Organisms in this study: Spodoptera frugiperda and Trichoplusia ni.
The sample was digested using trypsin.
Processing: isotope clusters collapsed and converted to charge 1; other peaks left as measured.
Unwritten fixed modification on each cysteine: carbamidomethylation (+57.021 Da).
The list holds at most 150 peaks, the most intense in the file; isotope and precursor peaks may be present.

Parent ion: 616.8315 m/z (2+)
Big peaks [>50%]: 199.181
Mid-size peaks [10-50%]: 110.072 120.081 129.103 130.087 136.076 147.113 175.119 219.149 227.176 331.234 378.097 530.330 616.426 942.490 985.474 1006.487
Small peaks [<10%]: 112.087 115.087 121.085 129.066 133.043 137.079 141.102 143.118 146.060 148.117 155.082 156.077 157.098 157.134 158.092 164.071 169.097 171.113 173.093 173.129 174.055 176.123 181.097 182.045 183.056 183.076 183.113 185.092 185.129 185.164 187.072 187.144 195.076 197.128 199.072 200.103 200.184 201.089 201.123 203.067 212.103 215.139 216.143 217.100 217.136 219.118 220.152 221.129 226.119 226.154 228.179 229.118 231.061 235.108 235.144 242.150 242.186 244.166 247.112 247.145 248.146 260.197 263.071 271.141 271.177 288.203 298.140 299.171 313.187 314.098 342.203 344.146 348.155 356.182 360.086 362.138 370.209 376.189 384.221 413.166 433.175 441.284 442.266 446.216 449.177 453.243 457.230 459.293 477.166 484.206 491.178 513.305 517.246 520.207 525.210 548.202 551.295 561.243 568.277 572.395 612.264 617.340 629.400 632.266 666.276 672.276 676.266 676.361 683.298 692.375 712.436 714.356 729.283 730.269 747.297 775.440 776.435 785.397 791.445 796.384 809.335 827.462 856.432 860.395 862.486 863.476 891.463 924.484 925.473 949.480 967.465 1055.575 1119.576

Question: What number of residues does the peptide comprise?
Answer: Residues: 11.

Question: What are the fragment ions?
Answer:
ion	m/z
y1	147.113
y2	260.197
y3	331.234
y4	459.293
y5	530.330
y6	629.400
y7	776.435
y8	891.463
y9	1006.487
y10	1119.576
b2	227.176
b3	342.203
b4	457.230
y1-H2O	129.103
y1-NH3	130.087
y2-H2O	242.186
y4-H2O	441.284
y4-NH3	442.266
y5-NH3	513.305
y7-CH4SO	712.436
y8-CH4SO	827.462
y9-CH4SO	942.490
y10-CH4SO	1055.575
a2	199.181
internal AQA	271.141
internal VAQ	299.171
internal QAI	313.187
internal IDD	344.146
internal DM[Oxidation]V	362.138
internal VAQA	370.209
internal DDM[Oxidation]	378.097
internal DM[Oxidation]VA	433.175
internal DDM[Oxidation]V	477.166
internal IDDM[Oxidation]	491.178
y1 isotope	148.117
a2 isotope	200.184
b2 isotope	228.179

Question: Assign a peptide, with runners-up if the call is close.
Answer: LIDDM[Oxidation]VAQAIK
Probability: 0.99

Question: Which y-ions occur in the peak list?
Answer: y1, y2, y3, y4, y5, y6, y7, y8, y9 and y10.

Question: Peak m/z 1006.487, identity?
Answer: m/z 1006.487 is assigned as y9, that is, the last 9 residues (DDMVAQAIK), charge 1+.

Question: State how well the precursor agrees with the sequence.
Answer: Against the calculated m/z of 616.8314, the error is +0.2 ppm.

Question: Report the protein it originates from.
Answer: Isocitrate dehydrogenase [NADP] (LOC118262464, A0A2H1WMR5, Spodoptera frugiperda), residues 273 to 283; it is shared, with other genes numbering 2.